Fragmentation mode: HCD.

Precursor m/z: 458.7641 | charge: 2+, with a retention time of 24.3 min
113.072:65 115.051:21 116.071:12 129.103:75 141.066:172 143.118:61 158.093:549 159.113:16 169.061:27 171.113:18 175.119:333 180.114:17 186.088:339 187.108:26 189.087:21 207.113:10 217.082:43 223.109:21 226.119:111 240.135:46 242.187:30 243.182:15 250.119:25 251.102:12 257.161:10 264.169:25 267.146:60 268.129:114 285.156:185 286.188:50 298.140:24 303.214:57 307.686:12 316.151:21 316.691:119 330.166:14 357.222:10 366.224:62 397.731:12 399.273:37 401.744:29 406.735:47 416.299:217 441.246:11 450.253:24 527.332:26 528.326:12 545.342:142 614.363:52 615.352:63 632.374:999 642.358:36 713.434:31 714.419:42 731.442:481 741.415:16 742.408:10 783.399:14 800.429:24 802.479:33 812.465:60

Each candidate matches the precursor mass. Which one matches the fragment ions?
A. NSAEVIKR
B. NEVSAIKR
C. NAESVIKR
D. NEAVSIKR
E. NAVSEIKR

Candidate E. How many b and y ions does each candidate match? 6 for A, 6 for B, 9 for C, 6 for D and 13 for E.

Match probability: 99%
Peak identities:
175.119	y1
303.214	y2
416.299	y3
545.342	y4
632.374	y5
316.691	y5++
731.442	y6
366.224	y6++
802.479	y7
401.744	y7++
186.088	b2
285.156	b3
742.408	b7
286.188	y2-NH3
399.273	y3-NH3
527.332	y4-H2O
264.169	y4-H2O++
614.363	y5-H2O
615.352	y5-NH3
307.686	y5-H2O++
713.434	y6-H2O
714.419	y6-NH3
357.222	y6-H2O++
169.061	b2-NH3
267.146	b3-H2O
268.129	b3-NH3
158.093	a2
257.161	a3
450.253	parent-NH3++
143.118	internal AV-CO
159.113	internal VS-CO
171.113	internal AV
187.108	internal VS
189.087	internal SE-CO
217.082	internal SE
242.187	internal IK
298.140	internal VSE-H2O
316.151	internal VSE
330.166	internal SEI